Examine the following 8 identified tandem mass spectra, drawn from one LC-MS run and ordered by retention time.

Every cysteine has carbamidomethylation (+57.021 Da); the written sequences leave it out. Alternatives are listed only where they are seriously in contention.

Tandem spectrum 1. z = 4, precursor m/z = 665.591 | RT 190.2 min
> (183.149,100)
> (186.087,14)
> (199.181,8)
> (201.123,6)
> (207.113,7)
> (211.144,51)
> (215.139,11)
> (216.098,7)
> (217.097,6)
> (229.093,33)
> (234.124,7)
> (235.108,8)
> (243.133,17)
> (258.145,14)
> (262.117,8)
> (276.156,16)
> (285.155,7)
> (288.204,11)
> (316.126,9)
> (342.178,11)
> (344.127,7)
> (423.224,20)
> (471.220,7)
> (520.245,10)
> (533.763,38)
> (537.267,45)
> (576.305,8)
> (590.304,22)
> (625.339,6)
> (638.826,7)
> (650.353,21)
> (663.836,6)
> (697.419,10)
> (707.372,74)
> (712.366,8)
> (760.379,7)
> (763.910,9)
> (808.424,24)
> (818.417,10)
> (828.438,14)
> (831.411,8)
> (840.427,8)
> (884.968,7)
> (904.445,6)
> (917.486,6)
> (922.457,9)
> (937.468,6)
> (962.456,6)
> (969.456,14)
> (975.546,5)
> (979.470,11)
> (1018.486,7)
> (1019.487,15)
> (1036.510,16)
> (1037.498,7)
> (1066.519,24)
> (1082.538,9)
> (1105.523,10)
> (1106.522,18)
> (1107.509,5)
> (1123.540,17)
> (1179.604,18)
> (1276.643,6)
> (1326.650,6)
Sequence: PLPPSERLEQELFSGGNTGINFEK - 99%
Peaks accounted for:
m/z 183.149: a2
m/z 207.113: internal-FS-CO
m/z 211.144: b2
m/z 215.139: internal-LE-CO
m/z 216.098: internal-NT
m/z 217.097: internal-FS-H2O
m/z 229.093: internal-GGN
m/z 234.124: internal-NF-CO
m/z 235.108: internal-FS
m/z 243.133: internal-LE
m/z 258.145: y2-H2O
m/z 262.117: internal-NF
m/z 276.156: y2
m/z 285.155: internal-GIN
m/z 316.126: internal-SGGN
m/z 423.224: y3
m/z 520.245: y4-NH3
m/z 537.267: y4
m/z 638.826: b11²⁺
m/z 650.353: y5
m/z 707.372: y6
m/z 712.366: internal-PSERLE
m/z 808.424: y7
m/z 904.445: y8-H2O
m/z 922.457: y8
m/z 962.456: y9-NH3
m/z 979.470: y9
m/z 1018.486: y10-H2O
m/z 1019.487: y10-NH3
m/z 1036.510: y10
m/z 1105.523: y11-H2O
m/z 1106.522: y11-NH3
m/z 1123.540: y11
m/z 1276.643: b11

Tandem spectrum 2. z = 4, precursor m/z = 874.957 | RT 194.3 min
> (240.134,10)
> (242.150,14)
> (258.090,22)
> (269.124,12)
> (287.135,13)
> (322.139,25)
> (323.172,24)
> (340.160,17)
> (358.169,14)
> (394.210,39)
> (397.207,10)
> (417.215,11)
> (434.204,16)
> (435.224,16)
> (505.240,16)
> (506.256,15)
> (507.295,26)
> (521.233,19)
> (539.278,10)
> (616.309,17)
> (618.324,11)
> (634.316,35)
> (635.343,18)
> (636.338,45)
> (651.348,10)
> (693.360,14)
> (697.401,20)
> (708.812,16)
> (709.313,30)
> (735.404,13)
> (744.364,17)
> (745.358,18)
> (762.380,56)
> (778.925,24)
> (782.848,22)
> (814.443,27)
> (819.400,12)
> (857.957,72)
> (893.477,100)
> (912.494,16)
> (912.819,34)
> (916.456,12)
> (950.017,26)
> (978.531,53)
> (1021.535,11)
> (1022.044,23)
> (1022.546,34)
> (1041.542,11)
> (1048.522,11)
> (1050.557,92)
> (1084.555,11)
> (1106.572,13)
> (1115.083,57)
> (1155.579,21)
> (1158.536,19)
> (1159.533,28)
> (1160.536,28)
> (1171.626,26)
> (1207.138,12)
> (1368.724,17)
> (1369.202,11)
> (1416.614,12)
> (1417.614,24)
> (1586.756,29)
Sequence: AQSAYLQPGPAALEGSGLASASSLSSLREPSLQPR - 99%
Protein's organism: Homo sapiens
Peaks accounted for:
m/z 240.134: internal-PAA
m/z 242.150: internal-LQ
m/z 269.124: b3-H2O
m/z 287.135: b3
m/z 322.139: internal-SAY
m/z 323.172: internal-PGPA
m/z 340.160: b4-H2O
m/z 358.169: b4
m/z 394.210: internal-PGPAA
m/z 435.224: internal-SAYL
m/z 507.295: internal-PGPAAL
m/z 521.233: b5
m/z 539.278: internal-PAALEG
m/z 616.309: b6-H2O
m/z 634.316: b6
m/z 635.343: y11²⁺
m/z 697.401: y6
m/z 735.404: y13²⁺
m/z 744.364: b7-H2O
m/z 745.358: b7-NH3
m/z 762.380: b7
m/z 778.925: y14²⁺
m/z 814.443: y15²⁺
m/z 857.957: y16²⁺
m/z 893.477: y17²⁺
m/z 916.456: b9
m/z 950.017: y18²⁺
m/z 978.531: y19²⁺
m/z 1022.044: y20²⁺
m/z 1022.546: y20²⁺ 13C
m/z 1041.542: y21-H2O²⁺
m/z 1050.557: y21²⁺
m/z 1084.555: b11
m/z 1106.572: y22-NH3²⁺
m/z 1115.083: y22²⁺
m/z 1155.579: b12
m/z 1171.626: y23²⁺
m/z 1207.138: y24²⁺

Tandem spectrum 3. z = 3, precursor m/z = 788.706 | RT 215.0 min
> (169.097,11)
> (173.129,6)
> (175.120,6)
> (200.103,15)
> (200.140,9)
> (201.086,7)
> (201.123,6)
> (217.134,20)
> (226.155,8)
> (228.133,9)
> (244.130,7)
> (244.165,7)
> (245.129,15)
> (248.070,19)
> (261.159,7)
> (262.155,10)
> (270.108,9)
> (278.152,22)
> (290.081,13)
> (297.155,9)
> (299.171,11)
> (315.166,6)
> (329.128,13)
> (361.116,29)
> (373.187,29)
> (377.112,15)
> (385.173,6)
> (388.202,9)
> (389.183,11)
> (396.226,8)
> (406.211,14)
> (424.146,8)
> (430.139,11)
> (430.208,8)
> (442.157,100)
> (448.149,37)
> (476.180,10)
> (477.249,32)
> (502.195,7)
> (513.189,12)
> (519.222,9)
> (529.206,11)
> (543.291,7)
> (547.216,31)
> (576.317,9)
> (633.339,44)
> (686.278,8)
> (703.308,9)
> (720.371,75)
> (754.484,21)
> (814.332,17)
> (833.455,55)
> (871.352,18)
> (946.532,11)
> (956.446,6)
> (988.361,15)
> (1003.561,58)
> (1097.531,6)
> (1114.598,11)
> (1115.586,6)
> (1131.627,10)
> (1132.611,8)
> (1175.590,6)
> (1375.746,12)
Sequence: VSCEAPGDGDPFQGLLSGVAQMK via the M+1 peak - 90%
Protein's organism: Homo sapiens
Peaks accounted for:
m/z 169.097: b2-H2O
m/z 173.129: internal-LS-CO
m/z 200.103: internal-AQ
m/z 201.086: internal-EA
m/z 201.123: internal-LS
m/z 217.134: internal-PF-CO
m/z 228.133: internal-GVA
m/z 244.130: internal-SGV
m/z 245.129: internal-PF
m/z 248.070: internal-SC
m/z 270.108: internal-PGD
m/z 278.152: y2
m/z 290.081: internal-CE
m/z 299.171: internal-QGL
m/z 315.166: internal-SGVA
m/z 329.128: b3-H2O
m/z 361.116: internal-CEA
m/z 373.187: internal-PFQ
m/z 377.112: internal-SCE
m/z 388.202: y3-H2O
m/z 389.183: y3-NH3
m/z 406.211: y3
m/z 430.208: internal-PFQG
m/z 442.157: internal-PGDGD
m/z 448.149: internal-SCEA
m/z 476.180: b4
m/z 477.249: y4
m/z 519.222: a5
m/z 529.206: b5-H2O
m/z 543.291: internal-PFQGL
m/z 547.216: b5
m/z 576.317: y5
m/z 633.339: y6
m/z 720.371: y7
m/z 833.455: y8
m/z 946.532: y9
m/z 988.361: b10
m/z 1003.561: y10
m/z 1114.598: y11-NH3
m/z 1131.627: y11
m/z 1375.746: y13

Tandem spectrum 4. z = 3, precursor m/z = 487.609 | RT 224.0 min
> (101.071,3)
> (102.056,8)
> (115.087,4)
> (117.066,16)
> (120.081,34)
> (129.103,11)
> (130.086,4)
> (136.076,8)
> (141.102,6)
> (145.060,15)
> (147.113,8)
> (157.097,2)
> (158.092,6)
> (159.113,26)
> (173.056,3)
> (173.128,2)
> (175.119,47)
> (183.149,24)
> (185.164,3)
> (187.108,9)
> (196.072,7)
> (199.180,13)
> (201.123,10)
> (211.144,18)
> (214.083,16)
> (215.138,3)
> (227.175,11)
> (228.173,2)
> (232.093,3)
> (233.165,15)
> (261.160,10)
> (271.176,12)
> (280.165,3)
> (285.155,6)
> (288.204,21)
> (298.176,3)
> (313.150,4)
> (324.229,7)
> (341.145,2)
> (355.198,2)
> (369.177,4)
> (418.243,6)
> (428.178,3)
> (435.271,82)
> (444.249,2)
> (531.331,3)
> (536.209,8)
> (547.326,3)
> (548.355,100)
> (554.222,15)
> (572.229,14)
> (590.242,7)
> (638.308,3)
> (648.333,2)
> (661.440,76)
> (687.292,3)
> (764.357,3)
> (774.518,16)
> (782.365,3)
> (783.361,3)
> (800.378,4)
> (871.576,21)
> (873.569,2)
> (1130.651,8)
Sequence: GSSVDGSPLLLFLR - 99%
Protein's organism: Homo sapiens
Peaks accounted for:
m/z 117.066: a2
m/z 120.081: immonium F
m/z 145.060: b2
m/z 158.092: y1-NH3
m/z 159.113: internal-SV-CO
m/z 173.056: internal-DG
m/z 175.119: y1
m/z 183.149: internal-PL-CO
m/z 187.108: internal-SV
m/z 199.180: internal-LL-CO
m/z 211.144: internal-PL
m/z 214.083: b3-H2O
m/z 227.175: internal-LL
m/z 232.093: b3
m/z 233.165: internal-LF-CO
m/z 261.160: internal-LF
m/z 271.176: y2-NH3
m/z 280.165: internal-SPL-H2O
m/z 288.204: y2
m/z 298.176: internal-SPL
m/z 313.150: b4-H2O
m/z 324.229: internal-PLL
m/z 355.198: internal-GSPL
m/z 418.243: y3-NH3
m/z 428.178: b5-H2O
m/z 435.271: y3
m/z 531.331: y4-NH3
m/z 548.355: y4
m/z 572.229: b7-H2O
m/z 590.242: b7
m/z 661.440: y5
m/z 687.292: b8
m/z 774.518: y6
m/z 782.365: b9-H2O
m/z 800.378: b9
m/z 871.576: y7
m/z 1130.651: y10

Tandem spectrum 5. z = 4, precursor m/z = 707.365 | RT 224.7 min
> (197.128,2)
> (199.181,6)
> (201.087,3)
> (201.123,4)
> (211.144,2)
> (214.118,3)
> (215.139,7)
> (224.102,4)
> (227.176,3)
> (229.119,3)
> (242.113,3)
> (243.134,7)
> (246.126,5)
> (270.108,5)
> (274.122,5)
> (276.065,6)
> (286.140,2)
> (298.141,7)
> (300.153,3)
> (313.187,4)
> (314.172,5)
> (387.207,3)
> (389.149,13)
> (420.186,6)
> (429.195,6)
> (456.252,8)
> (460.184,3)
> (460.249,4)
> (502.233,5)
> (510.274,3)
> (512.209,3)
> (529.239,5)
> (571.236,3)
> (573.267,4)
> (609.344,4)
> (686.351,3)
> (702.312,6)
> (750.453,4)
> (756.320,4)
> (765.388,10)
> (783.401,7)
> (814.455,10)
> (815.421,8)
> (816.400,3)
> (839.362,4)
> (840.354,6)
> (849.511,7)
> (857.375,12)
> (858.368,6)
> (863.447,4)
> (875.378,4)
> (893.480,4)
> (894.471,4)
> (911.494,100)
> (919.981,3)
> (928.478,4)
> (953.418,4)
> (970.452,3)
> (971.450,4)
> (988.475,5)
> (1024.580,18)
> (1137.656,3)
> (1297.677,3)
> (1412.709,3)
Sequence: [Carbamyl]-KDGNASGTTLLEALDCILPPTRPTDK - 90%
Peaks accounted for:
m/z 197.128: internal-TL-H2O
m/z 199.181: internal-LL-CO
m/z 201.087: internal-EA
m/z 201.123: internal-LD-CO
m/z 211.144: internal-LP
m/z 215.139: internal-TL
m/z 227.176: internal-LL
m/z 229.119: internal-LD
m/z 243.134: internal-LE
m/z 246.126: internal-CI-CO
m/z 270.108: b2-NH3
m/z 274.122: internal-CI
m/z 276.065: internal-DC
m/z 300.153: internal-ALD
m/z 314.172: internal-LEA
m/z 387.207: internal-CIL
m/z 389.149: internal-LDC
m/z 429.195: b9-H2O²⁺
m/z 456.252: y8²⁺
m/z 460.184: internal-ALDC
m/z 460.249: y4
m/z 502.233: internal-LDCI
m/z 512.209: b5-NH3
m/z 529.239: b5
m/z 756.320: b8-H2O
m/z 765.388: b15²⁺
m/z 814.455: y7
m/z 857.375: b9-H2O
m/z 858.368: b9-NH3
m/z 863.447: y15²⁺
m/z 875.378: b9
m/z 893.480: y8-H2O
m/z 894.471: y8-NH3
m/z 911.494: y8
m/z 919.981: y16²⁺
m/z 970.452: b10-H2O
m/z 971.450: b10-NH3
m/z 988.475: b10
m/z 1024.580: y9
m/z 1137.656: y10
m/z 1297.677: y11
m/z 1412.709: y12

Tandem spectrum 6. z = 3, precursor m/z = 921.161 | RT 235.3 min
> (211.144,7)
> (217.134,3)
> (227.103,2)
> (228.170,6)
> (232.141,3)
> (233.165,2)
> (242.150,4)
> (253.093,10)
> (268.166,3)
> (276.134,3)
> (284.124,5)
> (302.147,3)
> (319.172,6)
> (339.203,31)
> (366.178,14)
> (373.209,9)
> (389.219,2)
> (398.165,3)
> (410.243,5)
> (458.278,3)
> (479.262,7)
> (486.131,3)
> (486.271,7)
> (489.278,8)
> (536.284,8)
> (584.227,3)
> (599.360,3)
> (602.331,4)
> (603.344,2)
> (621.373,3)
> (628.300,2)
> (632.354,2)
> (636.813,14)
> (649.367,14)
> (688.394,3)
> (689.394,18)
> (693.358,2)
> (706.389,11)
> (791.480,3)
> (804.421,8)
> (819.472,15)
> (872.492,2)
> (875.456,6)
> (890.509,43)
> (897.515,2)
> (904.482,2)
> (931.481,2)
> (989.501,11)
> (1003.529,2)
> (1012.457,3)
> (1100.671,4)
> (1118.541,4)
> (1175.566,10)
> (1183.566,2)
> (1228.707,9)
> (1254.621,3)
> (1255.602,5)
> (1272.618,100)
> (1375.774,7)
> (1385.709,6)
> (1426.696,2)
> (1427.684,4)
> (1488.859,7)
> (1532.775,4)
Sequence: DHLIGIGIAPLQFLPGENADSLGLSGR via the M+1 peak - 90%
Protein's organism: Homo sapiens
Peaks accounted for:
m/z 211.144: internal-PL
m/z 232.141: y2
m/z 242.150: internal-LQ
m/z 253.093: b2
m/z 268.166: internal-LPG
m/z 276.134: internal-QF
m/z 284.124: internal-PGE
m/z 302.147: y3-NH3
m/z 319.172: y3
m/z 339.203: internal-PLQ
m/z 366.178: b3
m/z 389.219: internal-LQF
m/z 398.165: internal-PGEN
m/z 410.243: b8²⁺
m/z 479.262: b4
m/z 486.271: internal-PLQF
m/z 489.278: y5
m/z 536.284: b5
m/z 584.227: internal-PGENAD
m/z 599.360: internal-PLQFL
m/z 621.373: a6
m/z 628.300: y13-NH3²⁺
m/z 636.813: y13²⁺
m/z 649.367: b6
m/z 688.394: b13²⁺
m/z 689.394: y7
m/z 693.358: y14²⁺
m/z 706.389: b7
m/z 791.480: a8
m/z 804.421: y8
m/z 819.472: b8
m/z 872.492: b9-H2O
m/z 875.456: y9
m/z 890.509: b9
m/z 989.501: y10
m/z 1118.541: y11
m/z 1175.566: y12
m/z 1228.707: b12
m/z 1255.602: y13-NH3
m/z 1272.618: y13
m/z 1375.774: b13
m/z 1385.709: y14
m/z 1488.859: b14
m/z 1532.775: y15

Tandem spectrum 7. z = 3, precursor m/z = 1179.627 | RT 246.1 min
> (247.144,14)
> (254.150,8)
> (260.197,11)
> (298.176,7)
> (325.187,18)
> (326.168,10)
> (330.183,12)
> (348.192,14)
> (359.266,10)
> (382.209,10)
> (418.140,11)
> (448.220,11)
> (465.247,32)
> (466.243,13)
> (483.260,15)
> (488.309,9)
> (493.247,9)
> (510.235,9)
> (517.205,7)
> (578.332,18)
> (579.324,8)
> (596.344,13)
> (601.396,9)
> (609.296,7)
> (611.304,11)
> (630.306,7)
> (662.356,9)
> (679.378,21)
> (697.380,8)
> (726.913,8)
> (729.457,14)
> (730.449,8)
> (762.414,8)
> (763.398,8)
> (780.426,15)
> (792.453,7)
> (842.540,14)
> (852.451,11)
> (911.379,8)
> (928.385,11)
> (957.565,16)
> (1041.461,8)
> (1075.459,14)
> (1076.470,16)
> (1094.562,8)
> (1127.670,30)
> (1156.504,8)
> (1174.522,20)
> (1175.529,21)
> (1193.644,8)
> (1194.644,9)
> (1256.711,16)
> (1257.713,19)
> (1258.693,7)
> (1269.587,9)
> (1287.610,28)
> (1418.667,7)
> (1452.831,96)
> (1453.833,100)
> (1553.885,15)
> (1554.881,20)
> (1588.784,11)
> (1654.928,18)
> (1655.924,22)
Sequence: FVTYFCEQVLPNLGTLTTPVEGLDIQLEVLK - 99%
Protein's organism: Homo sapiens
Peaks accounted for:
m/z 247.144: b2
m/z 260.197: y2
m/z 298.176: internal-TPV
m/z 325.187: internal-LPN
m/z 330.183: b3-H2O
m/z 348.192: b3
m/z 359.266: y3
m/z 382.209: internal-PNLG
m/z 418.140: internal-CEQ
m/z 483.260: internal-PNLGT
m/z 488.309: y4
m/z 493.247: b4-H2O
m/z 517.205: internal-CEQV
m/z 596.344: internal-PNLGTL
m/z 601.396: y5
m/z 611.304: internal-PVEGLD
m/z 726.913: y13²⁺
m/z 729.457: y6
m/z 842.540: y7
m/z 957.565: y8
m/z 1075.459: b8
m/z 1076.470: b8 13C
m/z 1127.670: y10
m/z 1156.504: b9-H2O
m/z 1174.522: b9
m/z 1175.529: b9 13C
m/z 1256.711: y11
m/z 1257.713: y11 13C
m/z 1269.587: b10-H2O
m/z 1287.610: b10
m/z 1452.831: y13
m/z 1453.833: y13 13C
m/z 1553.885: y14
m/z 1554.881: y14 13C
m/z 1654.928: y15
m/z 1655.924: y15 13C

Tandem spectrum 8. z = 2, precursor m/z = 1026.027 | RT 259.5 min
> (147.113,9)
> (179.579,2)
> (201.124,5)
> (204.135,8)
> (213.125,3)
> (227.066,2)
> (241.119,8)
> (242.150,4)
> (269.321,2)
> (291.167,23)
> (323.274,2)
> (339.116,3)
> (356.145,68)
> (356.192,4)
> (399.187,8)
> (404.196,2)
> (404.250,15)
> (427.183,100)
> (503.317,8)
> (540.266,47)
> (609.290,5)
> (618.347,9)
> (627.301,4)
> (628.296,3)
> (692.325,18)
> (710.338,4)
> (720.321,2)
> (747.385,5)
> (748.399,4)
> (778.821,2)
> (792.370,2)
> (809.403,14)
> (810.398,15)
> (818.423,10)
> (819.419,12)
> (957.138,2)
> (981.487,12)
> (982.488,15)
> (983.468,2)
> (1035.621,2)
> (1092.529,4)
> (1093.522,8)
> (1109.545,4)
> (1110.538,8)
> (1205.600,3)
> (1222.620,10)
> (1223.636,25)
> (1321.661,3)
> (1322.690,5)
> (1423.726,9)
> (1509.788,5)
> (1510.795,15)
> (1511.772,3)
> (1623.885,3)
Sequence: IQDALSTVLQ[Deamidated]YAEDVLSGK - 90%
Protein's organism: Homo sapiens
Peaks accounted for:
m/z 147.113: y1
m/z 204.135: y2
m/z 242.150: b2
m/z 291.167: y3
m/z 404.250: y4
m/z 503.317: y5
m/z 618.347: y6
m/z 747.385: y7
m/z 818.423: y8
m/z 981.487: y9
m/z 1092.529: y10-H2O
m/z 1093.522: y10-NH3
m/z 1110.538: y10
m/z 1205.600: y11-H2O
m/z 1223.636: y11
m/z 1322.690: y12
m/z 1423.726: y13

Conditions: Species sampled: Homo sapiens. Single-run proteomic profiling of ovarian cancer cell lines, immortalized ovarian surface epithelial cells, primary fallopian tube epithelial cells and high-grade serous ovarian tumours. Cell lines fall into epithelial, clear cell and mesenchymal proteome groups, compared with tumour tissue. Enzyme used for proteolysis: trypsin. These are HCD spectra.